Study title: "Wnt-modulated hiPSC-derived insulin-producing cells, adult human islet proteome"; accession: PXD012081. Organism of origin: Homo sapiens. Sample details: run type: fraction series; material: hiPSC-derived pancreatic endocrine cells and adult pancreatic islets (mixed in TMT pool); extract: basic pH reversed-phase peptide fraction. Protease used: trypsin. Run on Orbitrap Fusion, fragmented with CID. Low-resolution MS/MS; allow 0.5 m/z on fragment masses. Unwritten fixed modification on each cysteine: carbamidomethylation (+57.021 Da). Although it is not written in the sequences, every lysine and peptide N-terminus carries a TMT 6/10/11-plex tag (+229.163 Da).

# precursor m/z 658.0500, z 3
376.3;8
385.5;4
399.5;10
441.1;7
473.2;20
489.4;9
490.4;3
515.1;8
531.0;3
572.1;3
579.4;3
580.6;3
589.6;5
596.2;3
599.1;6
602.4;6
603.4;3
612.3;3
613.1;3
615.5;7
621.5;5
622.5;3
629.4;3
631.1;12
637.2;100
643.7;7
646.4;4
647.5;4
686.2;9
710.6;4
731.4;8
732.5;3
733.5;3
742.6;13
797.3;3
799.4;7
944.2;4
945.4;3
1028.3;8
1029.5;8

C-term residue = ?
The residue is lysine (K).

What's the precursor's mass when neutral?
It comes to 1971.128 Da, via (m/z − 1.00728) × 3.

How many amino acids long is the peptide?
The peptide is 13 residues long.

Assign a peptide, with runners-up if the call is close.
M[Oxidation]LLGHM[Oxidation]PTVELLK (firm)

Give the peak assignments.
376.3 (y1) | 489.4 (y2) | 602.4 (y3) | 731.4 (y4) | 797.3 (b5) | 399.5 (b5++) | 621.5 (b9++) | 686.2 (b10++) | 742.6 (b11++) | 732.5 (y4 M+1)

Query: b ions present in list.
b5, b9, b10 and b11.

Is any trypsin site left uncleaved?
None present.

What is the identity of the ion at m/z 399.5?
The ion b5++ gives the peak at m/z 399.5; it corresponds to the first 5 residues (MLLGH), charge 2+.